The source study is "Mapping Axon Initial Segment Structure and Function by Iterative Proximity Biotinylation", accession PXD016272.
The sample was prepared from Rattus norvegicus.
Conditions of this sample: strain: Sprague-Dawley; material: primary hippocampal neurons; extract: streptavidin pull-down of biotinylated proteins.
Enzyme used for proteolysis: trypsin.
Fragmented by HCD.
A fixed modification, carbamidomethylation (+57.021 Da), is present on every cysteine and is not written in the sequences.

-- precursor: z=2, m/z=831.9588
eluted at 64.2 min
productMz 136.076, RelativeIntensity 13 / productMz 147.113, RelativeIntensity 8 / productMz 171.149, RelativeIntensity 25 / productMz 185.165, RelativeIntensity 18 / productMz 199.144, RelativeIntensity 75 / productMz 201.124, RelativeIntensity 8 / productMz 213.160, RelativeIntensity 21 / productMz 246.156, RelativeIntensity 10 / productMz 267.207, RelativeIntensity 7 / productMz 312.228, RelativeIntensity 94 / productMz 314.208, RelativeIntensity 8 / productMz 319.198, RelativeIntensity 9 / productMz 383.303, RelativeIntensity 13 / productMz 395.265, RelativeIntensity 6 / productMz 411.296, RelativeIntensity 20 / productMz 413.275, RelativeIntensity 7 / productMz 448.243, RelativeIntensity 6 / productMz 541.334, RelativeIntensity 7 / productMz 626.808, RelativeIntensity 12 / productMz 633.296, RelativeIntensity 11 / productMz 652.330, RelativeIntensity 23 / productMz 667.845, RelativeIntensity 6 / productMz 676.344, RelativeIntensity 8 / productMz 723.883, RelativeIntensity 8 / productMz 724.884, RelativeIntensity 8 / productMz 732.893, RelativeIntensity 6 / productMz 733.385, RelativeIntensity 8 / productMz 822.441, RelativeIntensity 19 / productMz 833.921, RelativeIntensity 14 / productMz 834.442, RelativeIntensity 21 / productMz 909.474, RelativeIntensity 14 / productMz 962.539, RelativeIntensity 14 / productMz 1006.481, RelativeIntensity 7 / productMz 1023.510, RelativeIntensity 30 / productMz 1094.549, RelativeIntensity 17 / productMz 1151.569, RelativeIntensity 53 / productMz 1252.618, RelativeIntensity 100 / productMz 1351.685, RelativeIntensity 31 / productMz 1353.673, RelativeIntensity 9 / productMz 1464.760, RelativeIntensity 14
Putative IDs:
* VVLVTGANSGIGFETAK [99%]
PTMs: none
Calculated mass: 1661.8988 Da
Explained intensity: 83%
Backbone bonds with an ion: 12 of 16
Identified fragments:
- y1+, 147.113
- a2+, 171.149
- internal-VL-CO, 185.165
- b2+, 199.144
- y2-NH3+, 201.124
- internal-VL, 213.160
- b3+, 312.228
- internal-LVT, 314.208
- y3+, 319.198
- a4+, 383.303
- b4+, 411.296
- internal-VLVT, 413.275
- y4+, 448.243
- y13++, 626.808
- y6+, 652.330
- y14++, 676.344
- y15-H2O++, 723.883
- y15++, 732.893
- y8+, 822.441
- y9+, 909.474
- y10-NH3+, 1006.481
- y10+, 1023.510
- y11+, 1094.549
- y12+, 1151.569
- y13+, 1252.618
- y14+, 1351.685
- y15+, 1464.760